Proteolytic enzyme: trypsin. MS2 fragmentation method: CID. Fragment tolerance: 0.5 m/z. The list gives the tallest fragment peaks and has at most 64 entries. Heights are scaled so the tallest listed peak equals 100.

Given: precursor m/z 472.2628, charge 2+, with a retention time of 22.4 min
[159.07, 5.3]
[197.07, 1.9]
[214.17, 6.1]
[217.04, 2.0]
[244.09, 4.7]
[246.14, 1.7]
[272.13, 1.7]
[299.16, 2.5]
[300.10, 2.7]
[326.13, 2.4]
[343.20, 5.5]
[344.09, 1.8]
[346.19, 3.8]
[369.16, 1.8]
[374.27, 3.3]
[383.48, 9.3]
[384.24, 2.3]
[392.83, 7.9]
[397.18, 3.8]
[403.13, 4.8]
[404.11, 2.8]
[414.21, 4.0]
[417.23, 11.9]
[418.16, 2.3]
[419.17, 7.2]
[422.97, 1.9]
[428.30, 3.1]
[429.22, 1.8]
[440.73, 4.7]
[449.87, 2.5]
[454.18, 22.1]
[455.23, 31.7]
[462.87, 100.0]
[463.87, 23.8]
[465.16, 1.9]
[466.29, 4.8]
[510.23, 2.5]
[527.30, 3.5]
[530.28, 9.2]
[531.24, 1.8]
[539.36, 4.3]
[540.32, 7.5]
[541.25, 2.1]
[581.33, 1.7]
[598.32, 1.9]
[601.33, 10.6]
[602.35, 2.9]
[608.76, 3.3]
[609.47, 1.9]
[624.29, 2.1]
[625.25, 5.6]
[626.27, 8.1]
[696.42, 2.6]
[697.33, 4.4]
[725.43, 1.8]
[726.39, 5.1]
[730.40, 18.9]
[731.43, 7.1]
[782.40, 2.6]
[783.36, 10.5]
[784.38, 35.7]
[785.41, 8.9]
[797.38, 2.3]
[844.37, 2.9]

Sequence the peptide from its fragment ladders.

From precursor m/z 472.2628 and charge 2+, the neutral mass comes to 942.511 Da.

Starting from water plus a proton (19.018), the y series reads from the C-terminus:
y ion 346.19: +327.17 = a gap that this step does not resolve
y ion 417.23: +71.04 = A
y ion 530.28: +113.05 = L/I
y ion 601.33: +71.05 = A
y ion 730.40: +129.07 = E
y ion 844.37: +113.97 = N
Mass difference, last y ion to MH+: 99.15 = V

b-ion series, N-terminus onward, starting at 1.007 (a proton):
b2 214.17: +213.16 = possibly G + R, or N + V
b3 343.20: +129.03 = E
b4 414.21: +71.01 = A
b5 527.30: +113.09 = L/I
b6 598.32: +71.02 = A
b8 797.38: +199.06 = possibly A + K/Q
Difference between MH+ less water and the last b ion: 128.13 = K/Q

These singly charged ions give only part of the sequence: VNEALA[199.06](K/Q). Each L may be isoleucine.

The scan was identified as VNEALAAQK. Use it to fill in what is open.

199.06: AQ, 199.096 by calculation
Its calculated mass is 942.513 Da, and the precursor gives 942.511.

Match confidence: confident
Ions assigned:
ion	m/z
precursor-H2O^2+	462.87
y7	730.40
y4	417.23
y6	601.33
y5	530.28
y7 M+1	731.43
b2	214.17
b3	343.20
b4	414.21
b4-NH3	397.18
y3	346.19
b5	527.30
y8	844.37
y6 M+1	602.35
b5-NH3	510.23
b3-NH3	326.13
b8	797.38
y4 M+1	418.16
b2-NH3	197.07
b6	598.32
y5 M+1	531.24